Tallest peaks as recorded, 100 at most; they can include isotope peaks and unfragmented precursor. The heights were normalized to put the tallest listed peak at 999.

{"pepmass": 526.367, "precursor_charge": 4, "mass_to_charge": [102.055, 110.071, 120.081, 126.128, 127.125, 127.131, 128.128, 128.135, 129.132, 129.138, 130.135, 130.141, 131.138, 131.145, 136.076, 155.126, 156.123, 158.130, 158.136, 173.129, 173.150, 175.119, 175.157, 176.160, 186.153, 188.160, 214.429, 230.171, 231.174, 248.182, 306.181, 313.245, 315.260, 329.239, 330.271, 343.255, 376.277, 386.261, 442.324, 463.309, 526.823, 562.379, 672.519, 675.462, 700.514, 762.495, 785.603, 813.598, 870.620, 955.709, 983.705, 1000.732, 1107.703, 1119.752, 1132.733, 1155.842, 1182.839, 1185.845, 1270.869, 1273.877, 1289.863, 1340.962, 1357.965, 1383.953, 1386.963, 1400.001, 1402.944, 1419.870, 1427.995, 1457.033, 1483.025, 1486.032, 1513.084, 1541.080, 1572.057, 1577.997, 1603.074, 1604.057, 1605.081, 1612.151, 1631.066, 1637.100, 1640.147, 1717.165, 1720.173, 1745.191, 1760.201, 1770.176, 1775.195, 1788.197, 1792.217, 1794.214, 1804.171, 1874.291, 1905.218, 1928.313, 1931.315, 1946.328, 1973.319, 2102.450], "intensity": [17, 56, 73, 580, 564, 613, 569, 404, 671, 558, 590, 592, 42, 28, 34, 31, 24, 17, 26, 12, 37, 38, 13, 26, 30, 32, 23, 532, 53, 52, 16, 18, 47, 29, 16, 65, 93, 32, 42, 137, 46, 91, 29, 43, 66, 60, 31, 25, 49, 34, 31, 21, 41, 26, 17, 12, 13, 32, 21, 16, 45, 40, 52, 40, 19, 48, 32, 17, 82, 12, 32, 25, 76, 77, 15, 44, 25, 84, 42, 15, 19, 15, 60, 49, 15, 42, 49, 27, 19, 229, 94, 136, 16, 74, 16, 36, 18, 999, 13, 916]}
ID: (tmt)-IK(tmt)LGLK(tmt)SLVSK(tmt) (confidence 0.65); (tmt)-IK(tmt)LGIK(tmt)SLVSK(tmt) (confidence 0.30)
Leucine and isoleucine cannot be told apart here.
Observed mass: 2101.439 Da
Peak assignments (best match): precursor (2102.450) | reporter (129.132) | reporter (127.131) | reporter (130.141) | reporter (130.135) | reporter (126.128) | reporter (128.128) | reporter (127.125) | reporter (129.138) | whole tag (230.171) | reporter (128.135) | y2 (463.309) | y1 (376.277) | y3 (562.379) | b7 (1427.995) | b8 (1541.080) | a8 (1513.084) | b2 (700.514) | b1 (343.255) | y5 (762.495) | b9 (1640.147) | whole tag isotope (231.174) | y10 (1760.201) | b4 (870.620) | a7 (1400.001) | a1 (315.260) | y8 (1289.863) | y4 (675.462) | reporter (131.138) | b6 (1340.962) | a5 (955.709) | y9 (1402.944) | b5 (983.705) | a3 (785.603) | a2 (672.519) | reporter (131.145) | y6 (1119.752) | b3 (813.598) | a9 (1612.151)

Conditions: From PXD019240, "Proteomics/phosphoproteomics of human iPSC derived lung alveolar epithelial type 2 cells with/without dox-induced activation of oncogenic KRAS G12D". Species: Homo sapiens. The sample: strain: iPSC line with NKX2-1 GFP and SFTPC tdTomato reporters; material: iPSC-derived alveolar epithelial type 2 cells; genotype: doxycycline-inducible KRAS G12D in AAVS1; extract: whole proteome; tmt mix: doxycycline vs vehicle. Proteolysis: trypsin. Tandem mass spectra were obtained on Q Exactive HF-X. The peak lists were processed by MaxQuant, which moves fragments of known charge to their 1+ m/z.